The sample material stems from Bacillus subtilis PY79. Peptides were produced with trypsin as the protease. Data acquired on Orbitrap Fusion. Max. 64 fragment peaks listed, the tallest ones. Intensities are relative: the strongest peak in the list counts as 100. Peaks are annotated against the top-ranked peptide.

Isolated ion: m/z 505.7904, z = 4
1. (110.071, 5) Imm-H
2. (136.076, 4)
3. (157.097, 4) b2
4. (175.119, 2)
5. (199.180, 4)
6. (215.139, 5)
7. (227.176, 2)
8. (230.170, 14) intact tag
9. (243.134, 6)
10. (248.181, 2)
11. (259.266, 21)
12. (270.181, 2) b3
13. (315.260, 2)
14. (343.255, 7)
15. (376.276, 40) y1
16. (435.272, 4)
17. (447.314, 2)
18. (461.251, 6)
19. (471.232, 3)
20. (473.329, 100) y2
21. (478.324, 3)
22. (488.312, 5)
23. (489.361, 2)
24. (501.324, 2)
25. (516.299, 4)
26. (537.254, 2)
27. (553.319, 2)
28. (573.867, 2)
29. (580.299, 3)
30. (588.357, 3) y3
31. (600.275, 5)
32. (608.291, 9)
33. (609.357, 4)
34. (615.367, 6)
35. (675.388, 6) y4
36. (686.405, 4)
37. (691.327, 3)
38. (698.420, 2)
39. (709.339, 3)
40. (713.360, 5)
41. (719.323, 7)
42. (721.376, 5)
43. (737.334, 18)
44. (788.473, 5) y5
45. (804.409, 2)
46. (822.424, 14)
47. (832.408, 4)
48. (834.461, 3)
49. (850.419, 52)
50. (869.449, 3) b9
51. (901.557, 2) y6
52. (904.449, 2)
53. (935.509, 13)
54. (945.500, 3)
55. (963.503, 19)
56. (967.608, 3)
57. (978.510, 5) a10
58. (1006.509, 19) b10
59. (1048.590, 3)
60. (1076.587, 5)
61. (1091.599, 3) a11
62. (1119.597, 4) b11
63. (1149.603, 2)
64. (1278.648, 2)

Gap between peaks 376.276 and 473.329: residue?
The spacing of 97.053 matches proline (P), whose residue mass is 97.053.

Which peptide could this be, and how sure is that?
  GVIEAAGRDHIIISDPK[TMT6plex] (99%)

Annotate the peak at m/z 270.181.
At m/z 270.181: b3, corresponding to the first 3 residues (GVI), charge 1+.

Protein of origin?
Spore coat protein GerQ (gerQ, P39620), residues 130 to 146.

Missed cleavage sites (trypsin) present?
The count is 1, after R8.